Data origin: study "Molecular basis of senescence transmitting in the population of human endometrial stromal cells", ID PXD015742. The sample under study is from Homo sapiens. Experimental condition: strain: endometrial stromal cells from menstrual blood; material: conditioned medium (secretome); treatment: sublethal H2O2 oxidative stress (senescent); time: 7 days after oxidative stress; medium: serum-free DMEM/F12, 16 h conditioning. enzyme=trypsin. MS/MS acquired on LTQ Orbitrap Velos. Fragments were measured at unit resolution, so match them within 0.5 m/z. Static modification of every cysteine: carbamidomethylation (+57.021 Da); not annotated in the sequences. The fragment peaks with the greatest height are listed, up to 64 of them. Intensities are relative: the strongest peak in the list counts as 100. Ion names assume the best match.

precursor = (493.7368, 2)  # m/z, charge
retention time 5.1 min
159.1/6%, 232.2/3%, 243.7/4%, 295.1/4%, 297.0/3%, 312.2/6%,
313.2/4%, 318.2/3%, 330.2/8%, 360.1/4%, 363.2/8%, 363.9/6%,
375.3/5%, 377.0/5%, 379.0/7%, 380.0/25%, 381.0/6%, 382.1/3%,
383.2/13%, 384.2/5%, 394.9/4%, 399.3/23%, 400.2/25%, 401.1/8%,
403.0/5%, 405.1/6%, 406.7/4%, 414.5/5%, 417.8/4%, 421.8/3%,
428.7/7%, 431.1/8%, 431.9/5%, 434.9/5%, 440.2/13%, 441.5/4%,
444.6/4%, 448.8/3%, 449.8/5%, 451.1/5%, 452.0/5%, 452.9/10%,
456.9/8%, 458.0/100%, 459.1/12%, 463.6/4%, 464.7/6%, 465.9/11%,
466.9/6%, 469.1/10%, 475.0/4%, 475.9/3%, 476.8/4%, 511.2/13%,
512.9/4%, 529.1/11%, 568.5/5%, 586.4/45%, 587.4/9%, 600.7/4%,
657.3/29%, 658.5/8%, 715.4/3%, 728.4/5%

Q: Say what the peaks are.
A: 586.4 is y6, 657.3 is y7, 728.4 is y8, 330.2 is b5, 312.2 is b5-H2O, 383.2 is b6-H2O, 440.2 is b7-H2O or y4-H2O, 458.0 is y4 or b7, 511.2 is b8-H2O or y5-H2O, 529.1 is y5 or b8, 384.2 is b6-H2O M+1, 587.4 is y6 M+1, 658.5 is y7 M+1

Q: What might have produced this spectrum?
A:
1. GSGGAAGAPGER	very high

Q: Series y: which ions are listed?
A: y6, y7 and y8.

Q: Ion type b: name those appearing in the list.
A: b5.